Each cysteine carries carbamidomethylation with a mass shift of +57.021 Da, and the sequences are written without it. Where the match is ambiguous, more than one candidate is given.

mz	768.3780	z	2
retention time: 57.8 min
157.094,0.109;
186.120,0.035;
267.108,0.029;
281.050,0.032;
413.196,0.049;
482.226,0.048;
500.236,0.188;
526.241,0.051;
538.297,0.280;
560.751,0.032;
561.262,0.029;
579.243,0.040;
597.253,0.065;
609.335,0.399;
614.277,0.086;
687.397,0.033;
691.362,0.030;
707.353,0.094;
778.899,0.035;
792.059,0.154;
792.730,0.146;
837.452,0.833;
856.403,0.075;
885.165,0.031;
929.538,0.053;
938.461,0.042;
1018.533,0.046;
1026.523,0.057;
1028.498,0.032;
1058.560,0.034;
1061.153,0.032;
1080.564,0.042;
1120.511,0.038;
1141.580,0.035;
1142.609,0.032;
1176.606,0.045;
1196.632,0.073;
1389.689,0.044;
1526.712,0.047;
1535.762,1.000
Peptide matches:
1. FSENELENAELLK, strong
Precursor error: -6.5 ppm | Matched intensity: 25% | Backbone bonds with an ion: 3 of 12 | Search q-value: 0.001 | Measured neutral mass: 1534.741 Da | Stretches of unproven order: F1-N4, L6-E7, N8-K13
Peak identities: 687.397 y6, 929.538 y8, 1058.560 y9, 1535.762 parent

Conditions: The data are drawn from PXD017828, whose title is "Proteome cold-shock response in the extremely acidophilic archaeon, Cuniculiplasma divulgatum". Origin (species): Cuniculiplasma divulgatum. Cleaved with trypsin.